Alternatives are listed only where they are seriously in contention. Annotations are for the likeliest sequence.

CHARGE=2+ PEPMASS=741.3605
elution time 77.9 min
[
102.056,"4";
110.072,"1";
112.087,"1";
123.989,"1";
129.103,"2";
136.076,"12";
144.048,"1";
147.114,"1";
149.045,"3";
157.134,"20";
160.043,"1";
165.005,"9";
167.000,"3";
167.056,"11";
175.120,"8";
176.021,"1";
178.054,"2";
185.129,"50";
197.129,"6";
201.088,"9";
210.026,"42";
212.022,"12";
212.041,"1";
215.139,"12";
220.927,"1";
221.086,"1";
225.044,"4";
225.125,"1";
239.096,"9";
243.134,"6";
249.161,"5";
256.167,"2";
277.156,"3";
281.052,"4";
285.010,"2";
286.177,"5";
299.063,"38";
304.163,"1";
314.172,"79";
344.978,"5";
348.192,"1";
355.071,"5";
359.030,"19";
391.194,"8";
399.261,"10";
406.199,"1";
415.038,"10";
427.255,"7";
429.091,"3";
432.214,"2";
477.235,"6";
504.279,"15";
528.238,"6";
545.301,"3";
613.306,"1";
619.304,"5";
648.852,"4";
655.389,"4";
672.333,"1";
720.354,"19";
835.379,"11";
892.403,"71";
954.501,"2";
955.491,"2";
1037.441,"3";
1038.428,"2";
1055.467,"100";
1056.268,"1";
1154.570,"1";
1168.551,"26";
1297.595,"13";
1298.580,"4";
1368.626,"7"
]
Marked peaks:
* 175.12 = y1
* 304.16 = y2
* 391.19 = y3
* 504.28 = y4
* 619.30 = y5
* 720.35 = y6
* 835.38 = y7
* 892.40 = y8
* 1055.47 = y9
* 528.24 = y9++
* 1168.55 = y10
* 1297.60 = y11
* 1368.63 = y12
* 185.13 = b2
* 314.17 = b3
* 427.26 = b4
* 157.13 = a2
* 286.18 = a3
* 399.26 = a4
* 201.09 = int(AE)
* 215.14 = int(EI-CO)
* 225.13 = int(EI-H2O)
* 243.13 = int(EI)
* 249.16 = int(IY-CO)
* 277.16 = int(IY)
* 406.20 = int(EIY)
* 477.24 = int(AEIY)
* 102.06 = immonium E
* 112.09 = immonium R-NH3
* 136.08 = immonium Y
Top candidate: IAEIYGDTDISER
P(correct): 99%
Chemical formula: C63H100N16O25 | Precursor error: +1.3 ppm | Backbone bonds with an ion: 12 of 12 | Order not shown by the fragments: none

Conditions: The proteins underwent trypsin digestion. Spectrometer: Q Exactive.